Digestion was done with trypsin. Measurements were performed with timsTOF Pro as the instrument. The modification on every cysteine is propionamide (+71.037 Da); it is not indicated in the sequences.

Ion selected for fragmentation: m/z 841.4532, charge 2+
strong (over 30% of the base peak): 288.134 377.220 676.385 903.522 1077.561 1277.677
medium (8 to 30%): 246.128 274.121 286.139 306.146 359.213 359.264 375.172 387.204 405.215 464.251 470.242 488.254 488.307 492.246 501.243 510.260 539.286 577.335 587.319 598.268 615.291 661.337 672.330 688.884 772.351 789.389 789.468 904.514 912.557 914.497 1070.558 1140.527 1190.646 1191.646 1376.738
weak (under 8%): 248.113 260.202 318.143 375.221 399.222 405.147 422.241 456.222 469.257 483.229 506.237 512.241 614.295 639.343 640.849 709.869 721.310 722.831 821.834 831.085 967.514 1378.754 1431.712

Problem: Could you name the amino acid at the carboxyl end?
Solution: K, that is, lysine.

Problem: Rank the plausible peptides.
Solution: FSAVSLCNISTEVLK 99%

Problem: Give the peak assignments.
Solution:
b(3)-18 288.134
b(3) 306.146
y(3) 359.264
SLC internal 375.172
a(4) 377.220
b(4)-18 387.204
b(4) 405.215
a(5) 464.251
y(4) 488.307
b(5) 492.246
y(9)^2+ 539.286
b(6)-18 587.319
y(11)^2+ 639.343
y(6) 676.385
y(12)^2+ 688.884
y(7) 789.468
y(8) 903.522
y(9) 1077.561
y(10) 1190.646
y(11) 1277.677
y(12) 1376.738